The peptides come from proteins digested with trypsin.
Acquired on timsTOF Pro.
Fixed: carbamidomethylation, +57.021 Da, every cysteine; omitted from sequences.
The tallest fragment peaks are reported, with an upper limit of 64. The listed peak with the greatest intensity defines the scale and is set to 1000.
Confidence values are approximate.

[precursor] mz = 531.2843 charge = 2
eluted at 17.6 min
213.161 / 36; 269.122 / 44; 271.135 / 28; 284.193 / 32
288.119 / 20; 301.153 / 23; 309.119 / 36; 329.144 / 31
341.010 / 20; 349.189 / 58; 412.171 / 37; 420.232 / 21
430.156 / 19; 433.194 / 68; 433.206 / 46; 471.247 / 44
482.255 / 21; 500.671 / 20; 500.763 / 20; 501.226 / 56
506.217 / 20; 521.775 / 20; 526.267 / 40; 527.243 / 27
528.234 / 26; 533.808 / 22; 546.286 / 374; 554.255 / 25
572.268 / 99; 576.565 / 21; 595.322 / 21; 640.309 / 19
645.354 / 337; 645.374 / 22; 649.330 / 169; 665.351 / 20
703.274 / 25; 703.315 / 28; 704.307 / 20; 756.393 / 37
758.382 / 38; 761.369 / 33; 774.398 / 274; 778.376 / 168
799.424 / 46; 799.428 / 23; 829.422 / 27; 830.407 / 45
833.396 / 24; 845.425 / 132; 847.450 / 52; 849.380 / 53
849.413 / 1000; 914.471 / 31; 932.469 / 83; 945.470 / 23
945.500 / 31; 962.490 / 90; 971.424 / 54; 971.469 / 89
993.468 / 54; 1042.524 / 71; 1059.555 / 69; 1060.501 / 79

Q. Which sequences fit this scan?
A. {"VIAETQAAMK": "99%"}

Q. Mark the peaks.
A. 213.161 = b2, 284.193 = b3, 349.189 = y3, 420.232 = y4, 649.330 = y6, 778.376 = y7, 849.413 = y8, 945.470 = y9-NH3, 962.490 = y9

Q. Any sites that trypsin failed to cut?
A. No.

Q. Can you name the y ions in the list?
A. y3, y4, y6, y7, y8 and y9.

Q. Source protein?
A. Ribosome hibernation promoting factor (hpf, A0A0H3CE34), residues 141 to 150.

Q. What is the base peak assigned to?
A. m/z 849.413 is identified as y8, representing the last 8 residues (AETQAAMK), charge 1+.